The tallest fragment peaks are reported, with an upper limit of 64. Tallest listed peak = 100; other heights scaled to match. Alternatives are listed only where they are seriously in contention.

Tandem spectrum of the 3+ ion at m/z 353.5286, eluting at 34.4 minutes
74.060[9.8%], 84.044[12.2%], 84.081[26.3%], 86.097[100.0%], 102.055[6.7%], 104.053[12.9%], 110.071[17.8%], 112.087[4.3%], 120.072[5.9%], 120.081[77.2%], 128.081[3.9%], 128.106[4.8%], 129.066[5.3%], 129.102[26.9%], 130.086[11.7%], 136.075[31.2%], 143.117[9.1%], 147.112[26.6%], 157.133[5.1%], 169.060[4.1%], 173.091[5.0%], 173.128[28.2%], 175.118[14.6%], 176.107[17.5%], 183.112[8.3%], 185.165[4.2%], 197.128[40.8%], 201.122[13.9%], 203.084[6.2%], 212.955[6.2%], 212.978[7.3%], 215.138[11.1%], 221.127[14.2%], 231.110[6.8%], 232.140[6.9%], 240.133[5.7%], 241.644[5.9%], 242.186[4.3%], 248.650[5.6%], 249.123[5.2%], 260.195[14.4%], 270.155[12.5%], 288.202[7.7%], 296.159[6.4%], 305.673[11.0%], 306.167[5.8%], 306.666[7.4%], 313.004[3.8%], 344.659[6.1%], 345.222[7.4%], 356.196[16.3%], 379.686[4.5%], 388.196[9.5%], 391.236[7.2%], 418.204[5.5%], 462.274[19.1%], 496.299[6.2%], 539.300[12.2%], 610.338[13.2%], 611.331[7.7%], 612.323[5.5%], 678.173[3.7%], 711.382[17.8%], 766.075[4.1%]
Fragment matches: y1 +R (175.118); y2 +G (232.140); y3 +L (345.222); y4(2+) +H (241.644); y5 +G (539.300); y5(2+) (270.155); y6 +A (610.338); y6(2+) (305.673); y7 +T (711.382); y7(2+) (356.196); b2 +FT (249.123); b2-H2O (231.110); a2 (221.127); internal-AG (129.066); internal-TA (173.091); internal-TV-CO (173.128); internal-TV-H2O (183.112); internal-TV (201.122); Imm-T (74.060); Imm-L/I (86.097); Imm-H (110.071); Imm-R-NH3 (112.087); Imm-F (120.081)
Best candidate: FTVTAGHLGR
Posterior probability: 0.99
Modifications: none
Chemical formula: C47H75N15O13
Precursor error: -2.7 ppm
Bond coverage: 8 of 9
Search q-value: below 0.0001
Taxon: Bos taurus
Measured neutral mass: 1057.564 Da

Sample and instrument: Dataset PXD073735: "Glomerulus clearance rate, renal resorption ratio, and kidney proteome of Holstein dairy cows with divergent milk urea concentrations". In terms of species, the sample is from Bos taurus. Conditions of this sample: strain: German Holstein; material: kidney cortex and medulla; medium: total mixed ration, 15% crude protein. Peptides were generated by digestion with trypsin. Instrument of acquisition: Q Exactive HF.